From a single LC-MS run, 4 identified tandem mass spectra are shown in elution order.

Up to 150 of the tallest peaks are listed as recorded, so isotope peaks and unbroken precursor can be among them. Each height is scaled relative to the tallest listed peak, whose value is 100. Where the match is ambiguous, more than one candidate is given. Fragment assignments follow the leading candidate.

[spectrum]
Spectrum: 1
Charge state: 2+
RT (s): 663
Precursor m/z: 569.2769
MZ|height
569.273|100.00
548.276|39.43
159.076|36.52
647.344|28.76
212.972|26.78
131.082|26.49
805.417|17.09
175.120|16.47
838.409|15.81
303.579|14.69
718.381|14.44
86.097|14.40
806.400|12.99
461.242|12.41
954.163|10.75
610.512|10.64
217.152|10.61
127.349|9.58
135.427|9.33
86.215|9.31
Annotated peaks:
  175.120 y1 +R
  461.242 y5
  548.276 y6 +S
  647.344 y7 +V
  718.381 y8 +A
  805.417 y9 +S
  159.076 b2 +SA
  131.082 a2
  569.273 precursor++
Leading candidate: SASSSAVSSAGAR (confidence 0.99)
Modified residues: none
Matched intensity: 67%
Source protein: Polycystin-2 (PKD2, Q4GZT3)

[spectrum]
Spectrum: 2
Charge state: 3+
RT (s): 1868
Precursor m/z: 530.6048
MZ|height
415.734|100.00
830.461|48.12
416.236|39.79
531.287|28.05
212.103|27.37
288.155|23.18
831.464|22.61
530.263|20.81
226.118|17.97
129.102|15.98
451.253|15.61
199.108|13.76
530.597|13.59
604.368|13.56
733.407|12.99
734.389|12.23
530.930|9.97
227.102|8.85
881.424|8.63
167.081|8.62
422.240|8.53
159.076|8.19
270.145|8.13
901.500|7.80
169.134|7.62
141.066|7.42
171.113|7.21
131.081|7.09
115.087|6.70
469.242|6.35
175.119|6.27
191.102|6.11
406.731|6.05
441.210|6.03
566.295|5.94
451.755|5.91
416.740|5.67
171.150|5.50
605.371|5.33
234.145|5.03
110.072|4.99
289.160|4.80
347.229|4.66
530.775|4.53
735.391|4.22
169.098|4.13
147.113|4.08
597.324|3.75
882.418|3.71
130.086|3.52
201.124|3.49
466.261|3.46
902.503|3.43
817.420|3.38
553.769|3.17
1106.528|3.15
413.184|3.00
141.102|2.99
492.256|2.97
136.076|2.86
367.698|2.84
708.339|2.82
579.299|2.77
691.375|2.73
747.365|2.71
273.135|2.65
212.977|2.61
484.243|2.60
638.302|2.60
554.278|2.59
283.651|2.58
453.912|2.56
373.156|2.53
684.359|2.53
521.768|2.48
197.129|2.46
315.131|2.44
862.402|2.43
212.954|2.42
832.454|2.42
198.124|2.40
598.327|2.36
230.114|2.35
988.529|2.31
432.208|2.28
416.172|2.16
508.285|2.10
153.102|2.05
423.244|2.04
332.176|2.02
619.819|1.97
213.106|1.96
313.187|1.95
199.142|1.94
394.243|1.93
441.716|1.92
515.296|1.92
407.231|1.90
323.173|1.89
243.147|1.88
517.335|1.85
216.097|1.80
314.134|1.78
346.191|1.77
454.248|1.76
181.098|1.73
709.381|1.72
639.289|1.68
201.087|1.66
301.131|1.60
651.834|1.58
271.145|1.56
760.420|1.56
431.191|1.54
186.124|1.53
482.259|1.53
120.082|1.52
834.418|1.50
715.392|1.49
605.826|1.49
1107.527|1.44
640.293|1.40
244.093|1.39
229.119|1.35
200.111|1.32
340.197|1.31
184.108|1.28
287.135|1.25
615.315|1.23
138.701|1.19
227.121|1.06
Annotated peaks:
  191.102 y2 +TA
  288.155 y3 +P
  709.381 y7
  243.147 b3 +GGK
  340.197 b4 +P
  469.242 b5 +E
  566.295 b6 +P
  283.651 b6++
  332.176 b7++ +P
  734.389 b8 +A
  367.698 b8++
  881.424 b9 +M(+15.99)
  441.210 b9++
  1106.528 b11 +PQ
  553.769 b11++
  651.834 b13++ +PV
  270.145 y3-H2O
  466.261 y5-H2O
  691.375 y7-H2O
  226.118 b3-NH3
  323.173 b4-NH3
  817.420 b9-CH4SO
  432.208 b9-H2O++
  373.156 internal-M(+15.99)PQ
  413.184 internal-PPAM(+15.99)
  422.240 internal-PQPV
  638.302 internal-PPAM(+15.99)PQ
  227.121 b3-NH3 iso1
  289.160 y3 iso1
  423.244 internal-PQPV iso1
  441.716 b9++ iso1
  735.391 b8 iso1
  1107.527 b11 iso1
Leading candidate: GGKPEPPAM(+15.99)PQPVPTA (confidence 0.99)
Modified residues: oxidation on M9
Matched intensity: 20%
Source protein: Small ribosomal subunit protein uS3 (RPS3, Q3T169)
Apparently also in the isolation window: ASAPESGLLSK (2+), giving y1 147.113, b2 159.076, b3 230.114, y2 234.145, y3 347.229, y5 517.335, y6 604.368, y7 733.407, y8 830.461, y9 901.500, y10 988.529

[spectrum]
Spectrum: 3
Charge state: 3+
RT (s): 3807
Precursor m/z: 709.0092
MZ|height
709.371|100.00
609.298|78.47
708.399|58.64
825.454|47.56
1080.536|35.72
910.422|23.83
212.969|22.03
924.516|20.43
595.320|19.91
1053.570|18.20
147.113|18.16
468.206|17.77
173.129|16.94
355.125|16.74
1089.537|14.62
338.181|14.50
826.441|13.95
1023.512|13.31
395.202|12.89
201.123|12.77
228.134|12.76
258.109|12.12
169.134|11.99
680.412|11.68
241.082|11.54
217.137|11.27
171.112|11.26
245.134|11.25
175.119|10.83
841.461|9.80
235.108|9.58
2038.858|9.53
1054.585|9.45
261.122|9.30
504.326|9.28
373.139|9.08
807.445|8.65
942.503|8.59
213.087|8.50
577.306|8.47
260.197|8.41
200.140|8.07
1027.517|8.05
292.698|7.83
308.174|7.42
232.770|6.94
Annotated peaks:
  147.113 y1 +K
  260.197 y2 +L
  504.326 y4 +ML
  825.454 y7 +GTY
  924.516 y8 +V
  1053.570 y9 +E
  373.139 b3 +EEN
  807.445 y7-H2O
  241.082 b2-H2O
  355.125 b3-H2O
  468.206 b4-H2O
Leading candidate: EENLQENSQEVGTYMLLK (confidence 0.90)
Modified residues: none
Matched intensity: 22%
Source protein: Alanine--glyoxylate aminotransferase 2, mitochondrial (AGXT2, Q17QF0)

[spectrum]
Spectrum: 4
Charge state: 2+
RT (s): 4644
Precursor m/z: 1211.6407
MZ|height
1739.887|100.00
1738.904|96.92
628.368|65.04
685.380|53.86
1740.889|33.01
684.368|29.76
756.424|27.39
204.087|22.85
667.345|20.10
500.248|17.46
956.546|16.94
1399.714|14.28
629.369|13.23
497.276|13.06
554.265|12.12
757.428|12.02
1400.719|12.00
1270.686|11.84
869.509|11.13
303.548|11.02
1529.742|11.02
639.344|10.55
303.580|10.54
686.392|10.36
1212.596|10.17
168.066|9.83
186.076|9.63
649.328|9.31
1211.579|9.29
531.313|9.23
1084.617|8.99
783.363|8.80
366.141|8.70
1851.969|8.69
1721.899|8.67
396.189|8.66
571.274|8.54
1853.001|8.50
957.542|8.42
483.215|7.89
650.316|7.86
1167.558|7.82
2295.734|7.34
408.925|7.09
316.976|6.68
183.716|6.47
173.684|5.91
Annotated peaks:
  531.313 y5
  628.368 y6 +P
  685.380 y7 +G
  756.424 y8 +A
  869.509 y9 +L
  956.546 y10 +S
  1084.617 y11 +Q
  1270.686 y12 +W
  1399.714 y13 +E
  1738.904 y16 +PLE
  1851.969 y17 +L
  571.274 b6
  684.368 b7 +L
  1721.899 y16-NH3
  554.265 b6-NH3
  667.345 b7-NH3
  497.276 internal-PPSSK
  783.363 internal-PLEEWQ
  629.369 y6 iso1
  757.428 y8 iso1
  957.542 y10 iso1
  1400.719 y13 iso1
Leading candidate: LASQGNLPLEEWQSLAGPPSSKL (confidence 0.90)
Modified residues: none
Matched intensity: 57%
Source protein: Peroxisomal bifunctional enzyme (EHHADH, A0AAA9SND8)

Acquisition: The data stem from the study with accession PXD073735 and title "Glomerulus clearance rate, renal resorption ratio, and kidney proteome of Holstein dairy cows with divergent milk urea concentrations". Material from Bos taurus was analysed. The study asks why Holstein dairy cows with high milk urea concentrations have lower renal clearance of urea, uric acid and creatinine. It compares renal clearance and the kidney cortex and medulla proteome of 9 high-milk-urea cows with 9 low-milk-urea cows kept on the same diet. Sample conditions: strain: German Holstein; material: kidney cortex and medulla; medium: total mixed ration, 15% crude protein. Protease: trypsin. Instrument used: Q Exactive HF.